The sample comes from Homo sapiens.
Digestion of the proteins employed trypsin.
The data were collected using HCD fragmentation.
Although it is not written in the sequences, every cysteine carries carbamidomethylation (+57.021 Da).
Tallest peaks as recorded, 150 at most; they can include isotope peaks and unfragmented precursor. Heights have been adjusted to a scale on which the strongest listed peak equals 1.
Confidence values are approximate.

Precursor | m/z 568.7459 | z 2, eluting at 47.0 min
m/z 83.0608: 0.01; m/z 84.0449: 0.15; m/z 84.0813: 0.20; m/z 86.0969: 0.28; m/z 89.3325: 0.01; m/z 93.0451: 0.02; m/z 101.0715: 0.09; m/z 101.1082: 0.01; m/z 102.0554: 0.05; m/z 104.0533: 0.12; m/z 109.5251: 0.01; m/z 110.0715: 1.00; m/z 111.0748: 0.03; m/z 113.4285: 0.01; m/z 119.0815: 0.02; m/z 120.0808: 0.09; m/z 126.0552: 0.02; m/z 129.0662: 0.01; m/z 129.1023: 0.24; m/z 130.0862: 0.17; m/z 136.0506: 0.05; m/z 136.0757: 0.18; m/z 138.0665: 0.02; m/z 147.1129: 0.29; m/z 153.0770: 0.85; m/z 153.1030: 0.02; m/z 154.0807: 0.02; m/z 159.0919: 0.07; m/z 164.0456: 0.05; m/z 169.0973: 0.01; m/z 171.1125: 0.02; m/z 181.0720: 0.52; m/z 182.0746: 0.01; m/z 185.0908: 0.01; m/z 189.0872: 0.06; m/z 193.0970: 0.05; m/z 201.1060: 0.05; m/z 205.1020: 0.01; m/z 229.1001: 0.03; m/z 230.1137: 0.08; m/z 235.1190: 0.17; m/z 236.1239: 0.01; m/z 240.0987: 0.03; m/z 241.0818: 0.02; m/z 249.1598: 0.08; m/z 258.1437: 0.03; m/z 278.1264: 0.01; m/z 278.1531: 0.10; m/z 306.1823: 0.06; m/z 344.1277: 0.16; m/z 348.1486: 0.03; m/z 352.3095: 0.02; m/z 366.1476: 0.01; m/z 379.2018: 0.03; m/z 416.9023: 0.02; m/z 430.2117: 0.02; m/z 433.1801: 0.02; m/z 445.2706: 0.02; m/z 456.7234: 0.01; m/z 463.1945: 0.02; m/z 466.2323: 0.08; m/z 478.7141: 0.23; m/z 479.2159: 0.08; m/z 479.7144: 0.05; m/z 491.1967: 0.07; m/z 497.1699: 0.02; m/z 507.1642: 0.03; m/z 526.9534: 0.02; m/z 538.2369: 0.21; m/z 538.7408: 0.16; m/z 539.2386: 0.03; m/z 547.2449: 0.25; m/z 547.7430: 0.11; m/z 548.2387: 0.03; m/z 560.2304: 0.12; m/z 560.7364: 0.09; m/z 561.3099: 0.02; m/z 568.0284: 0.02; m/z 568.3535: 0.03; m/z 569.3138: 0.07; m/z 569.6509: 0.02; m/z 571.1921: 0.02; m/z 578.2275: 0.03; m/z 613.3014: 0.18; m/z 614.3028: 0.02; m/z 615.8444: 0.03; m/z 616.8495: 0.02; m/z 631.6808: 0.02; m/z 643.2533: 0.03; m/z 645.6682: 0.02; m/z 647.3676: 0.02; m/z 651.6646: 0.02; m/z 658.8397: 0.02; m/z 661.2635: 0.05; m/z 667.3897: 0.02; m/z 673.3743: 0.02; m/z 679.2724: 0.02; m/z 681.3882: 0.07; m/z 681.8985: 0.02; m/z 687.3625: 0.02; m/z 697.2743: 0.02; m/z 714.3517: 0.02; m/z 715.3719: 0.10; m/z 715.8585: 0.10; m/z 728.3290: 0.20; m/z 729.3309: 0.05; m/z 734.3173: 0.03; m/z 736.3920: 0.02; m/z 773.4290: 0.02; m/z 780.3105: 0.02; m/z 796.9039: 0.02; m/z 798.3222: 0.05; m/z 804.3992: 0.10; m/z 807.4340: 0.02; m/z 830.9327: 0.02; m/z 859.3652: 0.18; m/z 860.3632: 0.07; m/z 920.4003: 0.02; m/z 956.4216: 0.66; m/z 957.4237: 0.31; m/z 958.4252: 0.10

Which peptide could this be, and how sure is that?
(carb)-HPMDFSTMK, near certain, 99%

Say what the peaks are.
imm. K-NH3 84.0813, imm. K 101.1082, imm. M 104.0533, imm. H 110.0715, imm. H M+1 111.0748, imm. F 120.0808, y1-H2O 129.1023, y1-NH3 130.0862, y1 147.1129, a1 153.0770, a1 M+1 154.0807, b1 181.0720, b1 M+1 182.0746, internal ST 189.0872, internal PM-CO 201.1060, internal PM 229.1001, b2 278.1264, y2 278.1531, internal PMD 344.1277, y3 379.2018, y4 466.2323, y8++ 478.7141, y8++ M+1 479.2159, y8++ M+2 479.7144, internal PMDF 491.1967, precursor-NH3++ 560.2304, precursor-NH3++ M+1 560.7364, internal PMDFS 578.2275, y5 613.3014, y5 M+1 614.3028, internal PMDFST 679.2724, y6 728.3290, y6 M+1 729.3309, y7 859.3652, y7 M+1 860.3632, y8 956.4216, y8 M+1 957.4237, y8 M+2 958.4252

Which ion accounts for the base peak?
m/z 110.0715 is imm. H: the immonium ion of histidine.